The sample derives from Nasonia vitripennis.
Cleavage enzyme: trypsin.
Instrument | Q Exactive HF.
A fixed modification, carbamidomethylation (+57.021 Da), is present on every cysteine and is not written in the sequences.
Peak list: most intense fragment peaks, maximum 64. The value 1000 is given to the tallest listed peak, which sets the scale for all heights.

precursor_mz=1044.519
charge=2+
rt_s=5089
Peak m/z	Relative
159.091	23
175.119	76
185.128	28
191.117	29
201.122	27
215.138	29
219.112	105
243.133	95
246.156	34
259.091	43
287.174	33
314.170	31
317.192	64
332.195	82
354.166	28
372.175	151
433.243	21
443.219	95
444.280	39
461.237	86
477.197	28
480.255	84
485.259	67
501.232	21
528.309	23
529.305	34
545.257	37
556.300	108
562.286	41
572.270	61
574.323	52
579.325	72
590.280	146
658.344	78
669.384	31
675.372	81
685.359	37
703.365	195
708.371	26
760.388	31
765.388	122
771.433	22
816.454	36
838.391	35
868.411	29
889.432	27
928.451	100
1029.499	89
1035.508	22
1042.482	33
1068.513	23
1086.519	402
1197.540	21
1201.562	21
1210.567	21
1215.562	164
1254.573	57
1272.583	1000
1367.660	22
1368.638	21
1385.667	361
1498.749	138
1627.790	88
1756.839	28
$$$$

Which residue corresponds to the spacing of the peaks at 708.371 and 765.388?
Measured gap 57.017 versus residue mass 57.021: a match to glycine (G).

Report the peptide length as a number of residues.
It contains 19 residues.

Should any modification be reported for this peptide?
No.

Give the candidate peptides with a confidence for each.
FALEELIGEGTYGEVYAAR (very strong)

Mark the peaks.
1272.583 is y12, 1086.519 is y10, 1385.667 is y13, 703.365 is b6, 1215.562 is y11, 372.175 is int. LEE, 590.280 is b5, 1498.749 is y14, 765.388 is y7, 219.112 is b2, 928.451 is y8, 243.133 is int. LE, 1029.499 is y9, 1627.790 is y15, 461.237 is b4, 480.255 is y4, 332.195 is b3, 675.372 is a6, 175.119 is y1, 579.325 is y5, 485.259 is int. LEEL, 317.192 is y3, 572.270 is b5-H2O, 1254.573 is y12-H2O, 259.091 is int. EE, 562.286 is a5, 685.359 is b6-H2O, 816.454 is b7, 246.156 is y2, 314.170 is int. ALE, 215.138 is int. LE-CO, 191.117 is a2, 1756.839 is y16, 354.166 is int. LEE-H2O, 185.128 is int. AL, 708.371 is y6, 1068.513 is y10-H2O, 1367.660 is y13-H2O, 1035.508 is prec-H2O++, 1368.638 is y13-NH3, 433.243 is a4, 1197.540 is y11-H2O

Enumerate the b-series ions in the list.
b2, b3, b4, b5, b6 and b7.

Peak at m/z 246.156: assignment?
That peak, m/z 246.156, is y2: the last 2 residues (AR), charge 1+.